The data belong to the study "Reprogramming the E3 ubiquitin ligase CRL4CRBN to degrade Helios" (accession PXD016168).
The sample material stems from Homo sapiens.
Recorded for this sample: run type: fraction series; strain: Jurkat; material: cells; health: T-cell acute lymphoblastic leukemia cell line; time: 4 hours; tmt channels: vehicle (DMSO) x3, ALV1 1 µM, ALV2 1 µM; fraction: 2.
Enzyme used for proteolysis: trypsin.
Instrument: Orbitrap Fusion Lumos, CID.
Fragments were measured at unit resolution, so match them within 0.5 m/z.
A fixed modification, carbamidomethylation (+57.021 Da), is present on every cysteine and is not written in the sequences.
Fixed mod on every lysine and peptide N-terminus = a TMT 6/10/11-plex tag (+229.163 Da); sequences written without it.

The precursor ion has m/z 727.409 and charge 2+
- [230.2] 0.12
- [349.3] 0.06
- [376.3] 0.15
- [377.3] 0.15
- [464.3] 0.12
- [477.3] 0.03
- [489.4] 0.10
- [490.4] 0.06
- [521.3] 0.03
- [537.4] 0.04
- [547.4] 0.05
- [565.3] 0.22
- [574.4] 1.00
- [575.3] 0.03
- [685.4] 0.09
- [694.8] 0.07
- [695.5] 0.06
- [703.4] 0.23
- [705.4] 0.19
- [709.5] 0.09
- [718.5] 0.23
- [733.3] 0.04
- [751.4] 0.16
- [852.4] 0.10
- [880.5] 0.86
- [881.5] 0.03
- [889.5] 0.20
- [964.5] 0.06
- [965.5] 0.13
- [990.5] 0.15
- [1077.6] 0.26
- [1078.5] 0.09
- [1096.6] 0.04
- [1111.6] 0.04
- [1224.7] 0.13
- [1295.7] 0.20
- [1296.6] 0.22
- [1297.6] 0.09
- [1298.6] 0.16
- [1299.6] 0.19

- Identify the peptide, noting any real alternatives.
    FSTWEPTK [near certain, 99%]

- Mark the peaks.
  574.4: y3
880.5: b5
1077.6: y7
718.5: parent-18^2+
703.4: y4
565.3: b3
889.5: y5
751.4: b4
376.3: y1
990.5: y6
377.3: b1
464.3: b2
852.4: a5
685.4: y4-18
349.3: a1
547.4: b3-18
537.4: a3
733.3: b4-18
477.3: y2
881.5: b5 13C
575.3: y3 13C

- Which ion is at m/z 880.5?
  The ion b5 gives the peak at m/z 880.5; it corresponds to the first 5 residues (FSTWE), charge 1+.

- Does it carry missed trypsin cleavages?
  None present.

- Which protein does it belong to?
  Ubiquitin carboxyl-terminal hydrolase 22 (USP22, Q9UPT9), residues 145 to 152.